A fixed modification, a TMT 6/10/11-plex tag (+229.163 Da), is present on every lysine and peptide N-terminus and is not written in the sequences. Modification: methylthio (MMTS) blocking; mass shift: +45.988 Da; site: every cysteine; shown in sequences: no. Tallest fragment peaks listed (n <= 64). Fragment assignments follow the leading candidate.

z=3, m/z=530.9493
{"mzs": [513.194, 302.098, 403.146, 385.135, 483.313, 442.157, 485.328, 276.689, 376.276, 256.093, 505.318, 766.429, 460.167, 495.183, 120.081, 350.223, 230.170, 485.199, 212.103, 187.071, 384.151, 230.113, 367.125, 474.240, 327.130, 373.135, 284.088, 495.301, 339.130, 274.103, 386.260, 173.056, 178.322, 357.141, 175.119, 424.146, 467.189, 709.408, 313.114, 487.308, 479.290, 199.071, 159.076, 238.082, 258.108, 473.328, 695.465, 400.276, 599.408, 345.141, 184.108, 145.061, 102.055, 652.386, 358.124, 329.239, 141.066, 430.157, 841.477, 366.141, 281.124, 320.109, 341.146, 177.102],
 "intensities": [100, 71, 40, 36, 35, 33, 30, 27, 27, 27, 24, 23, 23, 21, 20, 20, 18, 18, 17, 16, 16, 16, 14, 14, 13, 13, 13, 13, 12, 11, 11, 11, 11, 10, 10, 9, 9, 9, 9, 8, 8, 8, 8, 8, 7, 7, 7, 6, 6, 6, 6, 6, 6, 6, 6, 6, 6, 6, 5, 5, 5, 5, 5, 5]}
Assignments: y1 +K = 376.276 | y2 +E = 505.318 | y3 +F = 652.386 | y4 +G = 709.408 | y5 +G = 766.429 | b1 +V = 329.239 | b2 +A = 400.276 | y2-H2O = 487.308 | b3-H3PO4 = 483.313 | b7-H3PO4 = 841.477 | imm E = 102.055 | imm F = 120.081 | tag ion = 230.170
Peptide call: VAT(ph)PFGGFEK [confident]
Modified residues: phosphorylation on T3
Molecular formula: C66[13C]8H114N13[15N]2O21P
Calculated monoisotopic mass: 1589.8260 Da
Error: +0.0 ppm
Matched intensity: 19%
Bond coverage: 7 of 9
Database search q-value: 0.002
Protein: Myozenin-2 (Myoz2, Q9JJW5)
Protein's organism: Mus musculus
Observed mass: 1589.826 Da
Order not fixed by the main ion series: T3-F5

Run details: The sample under study is from Mus musculus. Tissue proteins extracted, trypsin digested, TMT 10-plex labeled and pooled; acetyl-lysine immunoaffinity enrichment, then TiO2 phosphopeptide enrichment of flow-through; 2D nanoLC-MS/MS on Dionex UltiMate 3000 with Orbitrap Fusion Lumos, MS2 quantification. Experimental condition: strain: C57BL/6J; material: quadriceps muscle; extract: TiO2 phosphopeptide enrichment (acetyl-lysine flow-through); sex: male; mixed groups: young, aged, aged + Corylin, pooled reference. The protease here was trypsin. For these measurements the instrument was Orbitrap Fusion Lumos.